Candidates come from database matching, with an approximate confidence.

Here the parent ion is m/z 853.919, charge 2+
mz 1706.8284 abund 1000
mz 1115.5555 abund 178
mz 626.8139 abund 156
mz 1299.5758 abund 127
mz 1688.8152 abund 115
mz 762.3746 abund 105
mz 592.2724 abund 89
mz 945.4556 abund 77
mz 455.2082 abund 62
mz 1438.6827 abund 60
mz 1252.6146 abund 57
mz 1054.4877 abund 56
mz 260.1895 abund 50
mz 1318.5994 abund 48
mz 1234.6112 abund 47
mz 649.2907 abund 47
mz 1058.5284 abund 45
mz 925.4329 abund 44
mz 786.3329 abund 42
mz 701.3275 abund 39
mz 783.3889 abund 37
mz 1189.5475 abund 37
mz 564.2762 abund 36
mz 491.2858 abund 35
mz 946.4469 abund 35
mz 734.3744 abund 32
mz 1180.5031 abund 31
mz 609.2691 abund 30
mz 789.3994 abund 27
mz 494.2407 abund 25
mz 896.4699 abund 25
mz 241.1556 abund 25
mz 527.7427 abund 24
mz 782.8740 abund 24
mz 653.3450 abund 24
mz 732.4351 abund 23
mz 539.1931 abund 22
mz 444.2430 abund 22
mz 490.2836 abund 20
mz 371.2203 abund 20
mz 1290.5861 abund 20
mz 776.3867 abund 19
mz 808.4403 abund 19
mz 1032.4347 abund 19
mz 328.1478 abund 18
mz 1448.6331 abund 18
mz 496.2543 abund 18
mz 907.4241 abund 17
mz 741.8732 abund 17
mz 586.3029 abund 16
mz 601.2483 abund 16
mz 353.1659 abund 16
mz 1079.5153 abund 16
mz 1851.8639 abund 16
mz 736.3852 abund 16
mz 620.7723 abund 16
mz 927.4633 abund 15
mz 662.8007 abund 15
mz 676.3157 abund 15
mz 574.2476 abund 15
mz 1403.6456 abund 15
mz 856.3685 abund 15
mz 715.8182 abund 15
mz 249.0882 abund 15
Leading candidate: [Delta:H(2)C(2)]-ELGEHGLYEYTELK (prob. 0.85)
Modified residues: an acetaldehyde adduct on the N-terminus; Matched intensity: 69%; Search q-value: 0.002; Observed mass: 1705.823 Da
Assignments: {"490.2836": "y(4)", "653.3450": "y(5)", "945.4556": "y(7)", "1058.5284": "y(8)", "1115.5555": "y(9)", "1252.6146": "y(10)", "626.8139": "y(10)²⁺", "1438.6827": "y(12)", "776.3867": "y(13)²⁺", "455.2082": "b(4)", "592.2724": "b(5)", "649.2907": "b(6)", "762.3746": "b(7)", "925.4329": "b(8)", "1054.4877": "b(9)", "527.7427": "b(9)²⁺", "609.2691": "b(10)²⁺", "1318.5994": "b(11)", "371.2203": "y(3)-H2O", "927.4633": "y(7)-H2O", "1234.6112": "y(10)-H2O", "907.4241": "b(8)-H2O", "241.1556": "a(2)", "564.2762": "a(5)", "734.3744": "a(7)", "1290.5861": "a(11)", "1706.8284": "p"}

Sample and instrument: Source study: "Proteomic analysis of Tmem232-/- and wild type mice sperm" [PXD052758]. The sample is from Mus musculus. The study asks how loss of the transmembrane protein TMEM232 causes immotile, malformed sperm and male infertility in mice. Sperm from caudal epididymides of three Tmem232 knockout and three wild-type adult mice were compared by TMT-labelled quantitative proteomics. Sample details: material: sperm from caudal epididymis; time: 8 weeks old; multiplexed genotypes: Tmem232 knockout and wild type. Protease: trypsin. MS used: timsTOF Pro. Fragment m/z values are singly charged equivalents where a charge could be assigned, and as recorded otherwise.